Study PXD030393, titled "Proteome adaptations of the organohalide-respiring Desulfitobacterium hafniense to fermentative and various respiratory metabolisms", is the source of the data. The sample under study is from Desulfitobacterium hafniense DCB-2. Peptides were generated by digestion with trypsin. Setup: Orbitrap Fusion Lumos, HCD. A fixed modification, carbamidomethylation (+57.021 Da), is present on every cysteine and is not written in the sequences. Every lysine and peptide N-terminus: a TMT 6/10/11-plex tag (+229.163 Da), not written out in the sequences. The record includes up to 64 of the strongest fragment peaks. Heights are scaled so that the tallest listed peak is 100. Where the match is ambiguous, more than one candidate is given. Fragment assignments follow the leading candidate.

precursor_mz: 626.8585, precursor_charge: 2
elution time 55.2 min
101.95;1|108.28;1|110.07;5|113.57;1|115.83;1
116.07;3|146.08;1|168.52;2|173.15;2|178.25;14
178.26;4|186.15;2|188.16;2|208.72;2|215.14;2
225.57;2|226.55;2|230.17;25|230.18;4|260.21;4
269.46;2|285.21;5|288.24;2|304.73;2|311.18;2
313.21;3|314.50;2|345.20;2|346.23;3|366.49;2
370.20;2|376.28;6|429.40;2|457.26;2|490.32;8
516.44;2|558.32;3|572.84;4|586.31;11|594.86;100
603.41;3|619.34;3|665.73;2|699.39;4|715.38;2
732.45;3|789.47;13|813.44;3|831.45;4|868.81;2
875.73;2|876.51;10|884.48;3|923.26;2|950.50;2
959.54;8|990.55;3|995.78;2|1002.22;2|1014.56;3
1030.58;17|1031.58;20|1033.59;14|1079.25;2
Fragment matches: 376.28 [y1 +K] | 490.32 [y2 +N] | 603.41 [y3 +I] | 732.45 [y4 +E] | 789.47 [y5 +G] | 876.51 [y6 +S] | 457.26 [b3-64] | 586.31 [b4-64] | 699.39 [b5-64] | 813.44 [b6-64] | 594.86 [parent-64^2] | 230.17 [cleaved tag]
Ranking:
- M[Oxidation]SGEINK | fairly high
Modifications: oxidation on M1
Formula: C47[13C]8H95N11[15N]2O17S
Explained intensity: 50%
Cleavages seen: 6 of 6
Organism: Desulfitobacterium hafniense
Precursor neutral mass: 1251.702 Da